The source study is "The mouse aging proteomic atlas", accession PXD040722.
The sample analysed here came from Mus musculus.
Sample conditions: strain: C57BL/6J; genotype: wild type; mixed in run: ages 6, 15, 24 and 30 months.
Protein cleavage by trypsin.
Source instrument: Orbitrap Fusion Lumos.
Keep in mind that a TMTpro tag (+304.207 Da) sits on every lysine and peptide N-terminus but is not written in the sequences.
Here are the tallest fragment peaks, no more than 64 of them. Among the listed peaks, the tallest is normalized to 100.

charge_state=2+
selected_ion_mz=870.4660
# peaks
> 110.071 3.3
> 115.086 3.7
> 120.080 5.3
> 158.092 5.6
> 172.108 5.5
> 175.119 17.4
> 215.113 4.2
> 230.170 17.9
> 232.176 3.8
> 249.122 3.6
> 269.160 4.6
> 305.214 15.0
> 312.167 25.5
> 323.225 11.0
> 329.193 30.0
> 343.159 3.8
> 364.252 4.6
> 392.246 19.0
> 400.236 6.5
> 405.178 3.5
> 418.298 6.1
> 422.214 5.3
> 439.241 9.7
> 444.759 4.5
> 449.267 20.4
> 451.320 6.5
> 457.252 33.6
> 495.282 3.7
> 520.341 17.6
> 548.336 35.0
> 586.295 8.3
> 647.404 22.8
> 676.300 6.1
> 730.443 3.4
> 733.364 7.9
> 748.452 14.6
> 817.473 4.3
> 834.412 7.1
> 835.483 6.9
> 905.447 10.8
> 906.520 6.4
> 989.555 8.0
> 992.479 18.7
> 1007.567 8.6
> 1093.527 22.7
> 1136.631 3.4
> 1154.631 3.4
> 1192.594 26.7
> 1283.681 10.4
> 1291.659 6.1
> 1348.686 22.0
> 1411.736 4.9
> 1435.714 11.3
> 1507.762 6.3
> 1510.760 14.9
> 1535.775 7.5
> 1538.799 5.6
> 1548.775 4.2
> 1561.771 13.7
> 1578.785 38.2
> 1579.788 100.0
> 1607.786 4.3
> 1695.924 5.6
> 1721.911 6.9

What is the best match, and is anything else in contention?
SGVVTSATFEQPGR
ID confidence: 99%

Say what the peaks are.
b3	548.34
y4	457.25
y3	329.19
y11	1192.59
y3-NH3	312.17
b4	647.40
y10	1093.53
y13	1348.69
b2	449.27
b1	392.25
y9	992.48
a3	520.34
y1	175.12
tag ion	305.21
b5	748.45
y8	905.45
b10	1283.68
y4-H2O	439.24
b8	1007.57
y5	586.30
b8-H2O	989.56
y6	733.36
y7	834.41
b6	835.48
b7	906.52
y12	1291.66
y1-NH3	158.09
immonium F	120.08
b11	1411.74
a1	364.25
b6-H2O	817.47
y2-NH3	215.11
b13-NH3	1548.78
internal TF	249.12
internal FEQ	405.18
b9	1154.63
b9-H2O	1136.63
b5-H2O	730.44

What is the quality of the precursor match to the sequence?
The theoretical value, m/z 870.4660, yields a relative error of 0.0 ppm.

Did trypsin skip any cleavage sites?
None were missed.

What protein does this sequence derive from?
CDP-diacylglycerol--glycerol-3-phosphate 3-phosphatidyltransferase, mitochondrial (Pgs1, Q8BHF7), residues 523 to 536.

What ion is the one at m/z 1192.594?
Peak m/z 1192.594 -> y11: the last 11 residues (VTSATFEQPGR), charge 1+.